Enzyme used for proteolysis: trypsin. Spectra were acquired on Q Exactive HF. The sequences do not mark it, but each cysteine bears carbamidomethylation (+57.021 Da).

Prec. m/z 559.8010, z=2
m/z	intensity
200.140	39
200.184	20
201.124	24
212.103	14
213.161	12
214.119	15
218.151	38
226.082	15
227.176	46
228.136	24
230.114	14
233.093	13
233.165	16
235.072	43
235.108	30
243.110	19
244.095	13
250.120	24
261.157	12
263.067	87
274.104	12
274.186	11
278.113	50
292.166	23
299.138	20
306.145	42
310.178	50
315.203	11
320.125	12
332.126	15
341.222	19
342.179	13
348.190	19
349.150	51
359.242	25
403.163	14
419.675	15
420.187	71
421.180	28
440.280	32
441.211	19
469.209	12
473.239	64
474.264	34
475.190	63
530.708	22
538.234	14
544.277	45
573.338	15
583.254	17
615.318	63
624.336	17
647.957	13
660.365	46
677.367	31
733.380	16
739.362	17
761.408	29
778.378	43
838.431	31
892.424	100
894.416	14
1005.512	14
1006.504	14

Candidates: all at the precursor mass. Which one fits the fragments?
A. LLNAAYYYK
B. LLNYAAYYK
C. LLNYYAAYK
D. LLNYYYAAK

It's B: LLNYAAYYK. Compare the matched b and y ions: 7 for A, 9 for B, 7 for C and 7 for D.

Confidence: very high, 99%
Labelled peaks:
- b2, 227.176
- y2-H2O, 292.166
- int YAA, 306.145
- y2, 310.178
- b3, 341.222
- int NYA, 349.150
- int NYAA, 420.187
- int YAAY, 469.209
- y3, 473.239
- y4, 544.277
- y5, 615.318
- y6, 778.378
- y7, 892.424
- y8, 1005.512